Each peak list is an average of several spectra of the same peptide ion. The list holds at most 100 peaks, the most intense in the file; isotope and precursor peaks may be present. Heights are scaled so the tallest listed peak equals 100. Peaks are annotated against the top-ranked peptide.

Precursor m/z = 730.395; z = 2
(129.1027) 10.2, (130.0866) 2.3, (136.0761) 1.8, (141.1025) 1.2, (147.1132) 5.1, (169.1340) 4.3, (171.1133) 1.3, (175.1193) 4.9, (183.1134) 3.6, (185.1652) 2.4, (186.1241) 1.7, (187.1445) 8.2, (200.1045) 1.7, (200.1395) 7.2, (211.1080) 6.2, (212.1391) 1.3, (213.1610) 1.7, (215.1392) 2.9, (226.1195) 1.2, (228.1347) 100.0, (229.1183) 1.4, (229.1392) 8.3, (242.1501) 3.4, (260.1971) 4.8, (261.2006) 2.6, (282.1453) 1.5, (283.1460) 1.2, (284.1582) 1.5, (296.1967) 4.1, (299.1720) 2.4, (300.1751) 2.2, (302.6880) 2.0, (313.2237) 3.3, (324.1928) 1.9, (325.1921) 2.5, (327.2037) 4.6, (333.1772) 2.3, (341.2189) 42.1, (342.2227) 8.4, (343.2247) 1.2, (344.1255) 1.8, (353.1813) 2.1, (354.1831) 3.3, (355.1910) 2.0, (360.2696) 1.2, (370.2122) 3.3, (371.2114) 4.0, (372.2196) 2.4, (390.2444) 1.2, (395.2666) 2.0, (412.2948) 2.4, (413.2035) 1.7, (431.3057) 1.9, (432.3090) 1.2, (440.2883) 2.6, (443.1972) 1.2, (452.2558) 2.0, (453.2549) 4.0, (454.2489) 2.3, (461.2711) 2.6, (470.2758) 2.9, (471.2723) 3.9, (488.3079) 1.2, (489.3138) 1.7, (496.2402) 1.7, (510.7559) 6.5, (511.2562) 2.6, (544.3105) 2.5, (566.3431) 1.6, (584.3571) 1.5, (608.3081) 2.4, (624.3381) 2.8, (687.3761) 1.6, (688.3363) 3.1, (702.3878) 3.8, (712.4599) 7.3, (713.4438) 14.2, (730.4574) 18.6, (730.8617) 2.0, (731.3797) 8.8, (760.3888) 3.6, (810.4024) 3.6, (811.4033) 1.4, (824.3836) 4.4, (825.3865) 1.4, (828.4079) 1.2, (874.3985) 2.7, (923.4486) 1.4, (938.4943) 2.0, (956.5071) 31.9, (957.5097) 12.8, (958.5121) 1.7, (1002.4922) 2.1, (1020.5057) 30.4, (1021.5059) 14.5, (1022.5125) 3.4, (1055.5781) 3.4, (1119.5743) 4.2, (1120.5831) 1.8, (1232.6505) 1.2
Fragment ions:
y1 +K	147.1132
y3 +GE	333.1772
y4 +K	461.2711
y5 +M(ox)	608.3081
y7 +SE	824.3836
y8 +V	923.4486
y9 +P	1020.5057
y9^2	510.7559
y10 +V	1119.5743
y11 +I	1232.6505
b2 +IN	228.1347
b3 +I	341.2189
b4 +V	440.2883
y1-H2O	129.1027
y1-NH3	130.0866
y5-CH4SO	544.3105
y7-CH4SO	760.3888
y9-CH4SO	956.5071
y9-H2O	1002.4922
y10-CH4SO	1055.5781
b2-NH3	211.1080
b3-NH3	324.1928
a2	200.1395
a3	313.2237
a4	412.2948
int IV-CO	185.1652
int KG	186.1241
int IV	213.1610
int PVS	284.1582
int VPV	296.1967
int NIV	327.2037
int PVSE	413.2035
int PVSEM(ox)K	688.3363
b2+i	229.1392
b3+i	342.2227
b3+2i	343.2247
y9^2+i	511.2562
y7+i	825.3865
y9-CH4SO+i	957.5097
y9-CH4SO+2i	958.5121
y9+i	1021.5059
y9+2i	1022.5125
y10+i	1120.5831
Best match: INIVPVSEM(ox)KGEK
Conf.: firm, 99%
Close rivals: none
Modified residues: oxidation on M9; Elemental formula: C63H110N16O21S; Share of listed intensity explained: 67%; Cleavages seen: 9 of 12; Residues whose order the peaks leave open: I1-N2, S7-E8, G11-E12

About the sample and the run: The biological material was derived from Escherichia coli. Ions fragmented via HCD.